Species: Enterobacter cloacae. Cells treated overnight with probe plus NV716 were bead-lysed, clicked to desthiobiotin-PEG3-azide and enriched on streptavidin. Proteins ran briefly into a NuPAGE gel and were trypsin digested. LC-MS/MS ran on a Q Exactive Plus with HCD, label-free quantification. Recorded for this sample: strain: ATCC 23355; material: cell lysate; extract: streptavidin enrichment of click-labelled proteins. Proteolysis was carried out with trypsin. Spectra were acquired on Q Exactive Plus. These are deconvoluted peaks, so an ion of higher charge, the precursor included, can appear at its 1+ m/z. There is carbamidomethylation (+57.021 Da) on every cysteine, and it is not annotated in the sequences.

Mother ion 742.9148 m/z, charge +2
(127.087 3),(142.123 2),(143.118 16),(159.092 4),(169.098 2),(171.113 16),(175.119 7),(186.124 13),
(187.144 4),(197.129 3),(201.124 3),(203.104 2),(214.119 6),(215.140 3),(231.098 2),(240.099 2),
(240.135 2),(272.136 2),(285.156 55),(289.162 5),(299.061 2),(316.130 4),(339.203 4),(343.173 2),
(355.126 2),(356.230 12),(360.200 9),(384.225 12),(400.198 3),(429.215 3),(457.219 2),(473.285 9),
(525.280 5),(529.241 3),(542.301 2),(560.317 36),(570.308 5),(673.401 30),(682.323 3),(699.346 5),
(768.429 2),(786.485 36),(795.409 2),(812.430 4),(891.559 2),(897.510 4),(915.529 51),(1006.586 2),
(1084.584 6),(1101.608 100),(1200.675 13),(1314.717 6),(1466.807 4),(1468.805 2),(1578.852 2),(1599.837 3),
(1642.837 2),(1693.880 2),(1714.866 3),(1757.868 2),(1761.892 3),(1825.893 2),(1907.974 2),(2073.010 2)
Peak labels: 1101.608 y9, 285.156 b3, 915.529 y8, 786.485 y7, 560.317 y5, 673.401 y6, 143.118 a2, 171.113 b2, 186.124 internal NV-28, 1200.675 y10, 356.230 a4, 384.225 b4, 473.285 y4, 360.200 y3, 175.119 y1, 1084.584 y9-17, 1314.717 y11, 214.119 internal NV, 699.346 b6, 570.308 b5, 289.162 y2, 897.510 y8-18, 316.130 internal WE, 812.430 b7, 159.092 Imm-W, 201.124 internal IS, 429.215 internal WEL, 529.241 internal NVWE, 682.323 b6-17, 400.198 internal NVW, 795.409 b7-17, 343.173 y3-17, 542.301 y5-18, 272.136 y2-17
Leading candidate: GINVWELISLANR
ID confidence: secure, 99%
Modified residues: none
Chemical formula: C67H109N19O19
Mass error: +0.2 ppm
Share of listed intensity explained: 87%
Bond coverage: 11 of 12
Residues the ladder does not order: G1-I2